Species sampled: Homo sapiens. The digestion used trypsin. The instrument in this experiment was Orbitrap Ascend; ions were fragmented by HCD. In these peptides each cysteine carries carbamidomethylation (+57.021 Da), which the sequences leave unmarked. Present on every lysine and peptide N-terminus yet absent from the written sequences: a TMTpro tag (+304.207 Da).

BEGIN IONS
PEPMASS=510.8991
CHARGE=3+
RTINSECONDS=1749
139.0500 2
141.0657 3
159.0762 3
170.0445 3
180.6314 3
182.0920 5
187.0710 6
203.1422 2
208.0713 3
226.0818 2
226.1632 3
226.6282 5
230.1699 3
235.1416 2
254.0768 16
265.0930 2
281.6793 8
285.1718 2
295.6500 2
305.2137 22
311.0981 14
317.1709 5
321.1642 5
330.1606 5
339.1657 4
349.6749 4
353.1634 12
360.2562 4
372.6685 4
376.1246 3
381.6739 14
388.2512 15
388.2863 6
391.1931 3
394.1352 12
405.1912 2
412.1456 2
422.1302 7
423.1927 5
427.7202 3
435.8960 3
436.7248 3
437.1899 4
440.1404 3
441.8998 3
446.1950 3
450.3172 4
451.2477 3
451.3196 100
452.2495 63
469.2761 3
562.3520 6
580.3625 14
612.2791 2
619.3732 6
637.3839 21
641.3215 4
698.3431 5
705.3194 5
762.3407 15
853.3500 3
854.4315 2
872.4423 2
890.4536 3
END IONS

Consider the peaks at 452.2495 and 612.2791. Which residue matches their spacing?
Spacing 160.0296 -> cysteine (C) with carbamidomethylation, residue mass 160.0306.

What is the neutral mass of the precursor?
1529.675 Da, where the mass equals 3 times (m/z − 1.00728).

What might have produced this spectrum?
M[+15.9949]CS[+79.9663]DGEK 99%

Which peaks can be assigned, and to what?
{"y1 +K": 451.3196, "y1^2": 226.1632, "y2 +E": 580.3625, "y3 +G": 637.3839, "b1 +M[+15.9949]": 452.2495, "b2 +C": 612.2791, "y2-18": 562.3520, "y2-18^2": 281.6793, "y3-18": 619.3732, "b5-98": 853.3500, "internal GE-28": 159.0762, "internal GE": 187.0710, "tag ion": 305.2137}

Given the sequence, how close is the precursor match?
m/z (calc) = 510.8990; error = +0.2 ppm.

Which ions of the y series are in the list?
y1, y2 and y3.